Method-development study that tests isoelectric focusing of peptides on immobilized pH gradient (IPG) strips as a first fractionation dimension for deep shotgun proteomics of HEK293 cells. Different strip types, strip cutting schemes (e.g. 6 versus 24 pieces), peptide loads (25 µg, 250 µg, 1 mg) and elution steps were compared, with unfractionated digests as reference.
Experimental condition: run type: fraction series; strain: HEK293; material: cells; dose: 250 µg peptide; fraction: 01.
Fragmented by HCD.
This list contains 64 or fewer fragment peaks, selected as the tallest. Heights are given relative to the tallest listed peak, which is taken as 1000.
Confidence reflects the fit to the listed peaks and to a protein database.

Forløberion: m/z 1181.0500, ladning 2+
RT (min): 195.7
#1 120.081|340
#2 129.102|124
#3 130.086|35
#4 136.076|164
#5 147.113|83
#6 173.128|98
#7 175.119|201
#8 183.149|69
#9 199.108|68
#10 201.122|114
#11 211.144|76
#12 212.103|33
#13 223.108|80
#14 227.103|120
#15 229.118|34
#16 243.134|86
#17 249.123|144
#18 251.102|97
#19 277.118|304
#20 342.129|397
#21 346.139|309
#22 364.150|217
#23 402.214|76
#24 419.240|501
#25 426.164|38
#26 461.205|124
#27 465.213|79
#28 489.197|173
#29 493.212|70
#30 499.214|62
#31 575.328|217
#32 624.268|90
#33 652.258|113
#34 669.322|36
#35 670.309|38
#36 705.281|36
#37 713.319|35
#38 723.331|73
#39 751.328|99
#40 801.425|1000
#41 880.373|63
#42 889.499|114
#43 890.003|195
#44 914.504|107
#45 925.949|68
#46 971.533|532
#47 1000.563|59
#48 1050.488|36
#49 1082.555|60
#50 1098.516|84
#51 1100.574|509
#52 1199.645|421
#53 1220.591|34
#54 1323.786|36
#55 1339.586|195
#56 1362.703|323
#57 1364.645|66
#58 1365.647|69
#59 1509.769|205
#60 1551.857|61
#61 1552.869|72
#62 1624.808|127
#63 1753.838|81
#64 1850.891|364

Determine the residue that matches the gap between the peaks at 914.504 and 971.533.
The observed gap, 57.029, agrees with the residue mass of glycine (G), 57.021.

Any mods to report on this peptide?
No modification to report.

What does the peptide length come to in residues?
Length: 20 residues.

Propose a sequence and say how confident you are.
FESFPEDFYVEGLPEGVPFR, 0.99

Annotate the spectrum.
[(120.081, "F immonium"), (136.076, "Y immonium"), (175.119, "y1"), (183.149, "LP-28 internal"), (199.108, "PE-28 internal"), (201.122, "VE-28 internal"), (211.144, "LP internal"), (227.103, "PE internal"), (229.118, "VE internal"), (249.123, "a2"), (277.118, "b2"), (342.129, "PED internal"), (346.139, "b3-18"), (364.150, "b3"), (402.214, "y3-17"), (419.240, "y3"), (426.164, "DFY internal"), (461.205, "ESFP internal"), (489.197, "FPED internal"), (493.212, "b4-18"), (575.328, "y5"), (652.258, "PEDFY internal"), (751.328, "PEDFYV internal"), (801.425, "y7"), (914.504, "y8"), (925.949, "y16^2"), (971.533, "y9"), (1082.555, "y10-18"), (1098.516, "y19-18^2"), (1100.574, "y10"), (1199.645, "y11"), (1362.703, "y12"), (1509.769, "y13"), (1624.808, "y14"), (1753.838, "y15"), (1850.891, "y16")]

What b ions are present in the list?
b2 and b3.